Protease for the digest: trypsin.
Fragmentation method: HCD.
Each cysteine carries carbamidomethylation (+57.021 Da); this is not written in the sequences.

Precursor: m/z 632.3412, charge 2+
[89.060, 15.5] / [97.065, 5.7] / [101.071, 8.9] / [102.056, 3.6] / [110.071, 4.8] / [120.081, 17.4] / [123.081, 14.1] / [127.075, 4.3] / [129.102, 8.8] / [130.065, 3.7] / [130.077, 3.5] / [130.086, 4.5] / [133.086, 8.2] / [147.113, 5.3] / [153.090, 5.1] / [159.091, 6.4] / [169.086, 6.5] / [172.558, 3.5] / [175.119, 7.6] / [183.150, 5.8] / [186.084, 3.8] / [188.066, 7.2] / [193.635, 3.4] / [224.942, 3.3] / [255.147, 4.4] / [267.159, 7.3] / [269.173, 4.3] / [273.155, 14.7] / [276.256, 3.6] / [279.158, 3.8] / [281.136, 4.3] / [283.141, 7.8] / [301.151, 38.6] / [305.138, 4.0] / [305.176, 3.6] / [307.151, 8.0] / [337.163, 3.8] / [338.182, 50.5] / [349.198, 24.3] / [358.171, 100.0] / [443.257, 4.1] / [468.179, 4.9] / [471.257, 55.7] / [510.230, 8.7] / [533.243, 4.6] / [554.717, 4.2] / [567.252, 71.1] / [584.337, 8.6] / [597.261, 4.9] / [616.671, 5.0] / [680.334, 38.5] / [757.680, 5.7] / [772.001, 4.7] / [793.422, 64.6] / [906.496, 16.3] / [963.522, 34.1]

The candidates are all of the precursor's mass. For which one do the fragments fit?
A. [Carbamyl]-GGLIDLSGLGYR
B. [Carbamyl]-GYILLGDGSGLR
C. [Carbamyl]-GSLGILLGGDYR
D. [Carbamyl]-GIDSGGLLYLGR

Best fit: C

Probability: 99%
Fragment assignments: y1 = 175.119 | y2 = 338.182 | y4 = 510.230 | y5 = 567.252 | y6 = 680.334 | y7 = 793.422 | y8 = 906.496 | y9 = 963.522 | b2 = 188.066 | b3 = 301.151 | b4 = 358.171 | b5 = 471.257 | b6 = 584.337 | b3-H2O = 283.141 | a3 = 273.155